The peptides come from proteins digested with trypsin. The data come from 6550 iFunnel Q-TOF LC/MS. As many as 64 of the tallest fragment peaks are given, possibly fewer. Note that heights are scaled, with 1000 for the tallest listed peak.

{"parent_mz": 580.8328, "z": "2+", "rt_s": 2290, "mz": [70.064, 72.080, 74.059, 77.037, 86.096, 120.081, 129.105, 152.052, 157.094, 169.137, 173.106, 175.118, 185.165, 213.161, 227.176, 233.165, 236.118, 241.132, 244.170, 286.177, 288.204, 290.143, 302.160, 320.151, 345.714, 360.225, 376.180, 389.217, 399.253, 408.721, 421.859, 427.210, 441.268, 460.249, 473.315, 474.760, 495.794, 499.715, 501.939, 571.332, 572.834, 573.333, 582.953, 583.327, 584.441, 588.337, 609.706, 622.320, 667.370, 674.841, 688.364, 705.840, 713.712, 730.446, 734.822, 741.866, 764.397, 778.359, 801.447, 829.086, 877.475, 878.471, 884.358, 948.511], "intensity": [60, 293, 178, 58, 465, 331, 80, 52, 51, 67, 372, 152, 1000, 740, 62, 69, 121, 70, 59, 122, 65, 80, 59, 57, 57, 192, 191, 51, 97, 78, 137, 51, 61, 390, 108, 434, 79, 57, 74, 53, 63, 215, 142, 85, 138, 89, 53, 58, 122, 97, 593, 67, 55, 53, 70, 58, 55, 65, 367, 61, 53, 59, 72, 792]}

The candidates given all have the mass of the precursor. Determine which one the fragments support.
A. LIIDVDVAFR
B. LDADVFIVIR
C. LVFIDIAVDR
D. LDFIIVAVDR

Candidate C, LVFIDIAVDR. The matched b and y ions number 2 for A, 2 for B, 13 for C and 5 for D.

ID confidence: 99%
Assigned peaks:
immonium V	72.080
immonium L/I	86.096
immonium F	120.081
y1	175.118
a2	185.165
b2	213.161
y2	290.143
b3	360.225
y3	389.217
y4	460.249
b4	473.315
y8²⁺	474.760
y5	573.333
b5	588.337
y6	688.364
y7	801.447
y8	948.511